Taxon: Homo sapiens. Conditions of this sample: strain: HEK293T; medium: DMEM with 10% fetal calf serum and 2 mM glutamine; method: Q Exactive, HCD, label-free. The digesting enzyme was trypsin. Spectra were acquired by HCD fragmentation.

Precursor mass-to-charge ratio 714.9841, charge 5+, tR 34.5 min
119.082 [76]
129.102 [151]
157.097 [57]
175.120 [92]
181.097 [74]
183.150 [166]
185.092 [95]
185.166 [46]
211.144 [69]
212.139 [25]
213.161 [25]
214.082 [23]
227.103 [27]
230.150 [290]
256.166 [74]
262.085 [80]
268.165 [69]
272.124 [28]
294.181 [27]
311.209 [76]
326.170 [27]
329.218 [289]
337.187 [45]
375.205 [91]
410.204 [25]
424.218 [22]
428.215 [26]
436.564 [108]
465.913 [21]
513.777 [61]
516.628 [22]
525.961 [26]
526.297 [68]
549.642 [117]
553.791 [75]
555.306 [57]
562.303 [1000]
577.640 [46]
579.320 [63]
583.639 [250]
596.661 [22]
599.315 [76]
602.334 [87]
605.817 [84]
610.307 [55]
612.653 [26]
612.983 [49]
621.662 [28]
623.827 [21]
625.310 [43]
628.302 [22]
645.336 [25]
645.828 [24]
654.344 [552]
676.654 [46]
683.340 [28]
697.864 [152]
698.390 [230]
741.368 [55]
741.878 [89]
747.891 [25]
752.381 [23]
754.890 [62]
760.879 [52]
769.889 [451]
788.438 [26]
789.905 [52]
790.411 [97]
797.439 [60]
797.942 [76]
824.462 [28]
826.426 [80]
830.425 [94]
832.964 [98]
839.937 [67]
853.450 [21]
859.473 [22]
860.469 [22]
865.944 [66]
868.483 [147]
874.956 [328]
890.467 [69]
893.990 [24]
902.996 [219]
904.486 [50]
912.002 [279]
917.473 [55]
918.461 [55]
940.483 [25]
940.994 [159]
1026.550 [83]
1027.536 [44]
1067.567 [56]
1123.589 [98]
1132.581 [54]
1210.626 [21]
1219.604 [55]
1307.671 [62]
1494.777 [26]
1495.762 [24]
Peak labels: {"internal-PS-CO": 157.097, "y1": 175.120, "internal-PI-CO": 183.150, "internal-PS": 185.092, "internal-PI": 211.144, "b2-H2O": 212.139, "internal-PE": 227.103, "b2": 230.150, "internal-PIG": 268.165, "internal-SSP": 272.124, "internal-PPV": 294.181, "b3-H2O": 311.209, "internal-VPE": 326.170, "b3": 329.218, "y11^3": 375.205, "internal-PTAAS": 428.215, "y13^3": 436.564, "y10^2": 513.777, "y11-NH3^2": 553.791, "b5": 555.306, "y11^2": 562.303, "b17^3": 579.320, "y18^3": 583.639, "y5": 602.334, "y12^2": 605.817, "y19^3": 612.653, "y19^3 isotope": 612.983, "y13-H2O^2": 645.336, "y13-NH3^2": 645.828, "y13^2": 654.344, "y14^2": 697.864, "b13^2": 698.390, "y15^2": 741.368, "y16-H2O^2": 760.879, "y16^2": 769.889, "b15-H2O^2": 788.438, "b15^2": 797.439, "b15^2 isotope": 797.942, "b16-NH3^2": 824.462, "y17^2": 826.426, "y8": 830.425, "b16^2": 832.964, "b17-H2O^2": 859.473, "y18-H2O^2": 865.944, "b17^2": 868.483, "y18^2": 874.956, "b18-H2O^2": 902.996, "b18^2": 912.002, "y19^2": 918.461, "y10": 1026.550, "y11": 1123.589, "y12": 1210.626, "y13": 1307.671}
Putative peptide: TKVPEVTKPSLSQPTAASPIGSSPSPPVNGGNNAKR [very high]
Molecular formula: C153H256N46O52
Share of listed intensity explained: 74%
Bond coverage: 19 of 35
Protein: Trinucleotide repeat-containing gene 6B protein (TNRC6B, Q9UPQ9)